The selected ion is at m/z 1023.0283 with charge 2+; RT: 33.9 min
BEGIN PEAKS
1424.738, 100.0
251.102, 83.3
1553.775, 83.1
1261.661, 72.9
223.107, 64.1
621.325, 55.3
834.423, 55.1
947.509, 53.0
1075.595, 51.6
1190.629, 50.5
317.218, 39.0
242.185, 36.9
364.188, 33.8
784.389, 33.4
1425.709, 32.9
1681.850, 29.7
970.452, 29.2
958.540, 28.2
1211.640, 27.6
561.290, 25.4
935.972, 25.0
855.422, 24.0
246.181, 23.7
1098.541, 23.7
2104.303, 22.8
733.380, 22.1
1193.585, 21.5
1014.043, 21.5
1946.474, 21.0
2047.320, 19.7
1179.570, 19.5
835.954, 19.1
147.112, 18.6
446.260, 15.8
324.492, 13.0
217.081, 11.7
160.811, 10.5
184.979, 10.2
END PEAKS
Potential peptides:
1. SYLKEYADKLTTADEAVK [high, 99%]
Monoisotopic mass: 2044.0365 Da
Mass error: +2.7 ppm
Explained intensity: 79%
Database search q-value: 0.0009
Protein: Butyryl-CoA:acetate CoA-transferase (HMP0721_2252, E6MJR7)
Precursor neutral mass: 2044.042 Da
Order not fixed by the main ion series: S1-Y2, T12-A13
What each peak is: 147.112 [y1+]; 246.181 [y2+]; 317.218 [y3+]; 446.260 [y4+]; 561.290 [y5+]; 733.380 [y7+]; 834.423 [y8+]; 947.509 [y9+]; 1075.595 [y10+]; 1190.629 [y11+]; 1261.661 [y12+]; 1424.738 [y13+]; 1553.775 [y14+]; 1681.850 [y15+]; 251.102 [b2+]; 364.188 [b3+]; 621.325 [b5+]; 784.389 [b6+]; 855.422 [b7+]; 970.452 [b8+]; 1098.541 [b9+]; 1211.640 [b10+]; 223.107 [a2+]; 242.185 [int LK]

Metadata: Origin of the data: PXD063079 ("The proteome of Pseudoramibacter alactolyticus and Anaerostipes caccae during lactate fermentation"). Organisms in this study: Anaerostipes caccae and Pseudoramibacter alactolyticus. Digestion: trypsin. Instrument and fragmentation method: Q Exactive, HCD.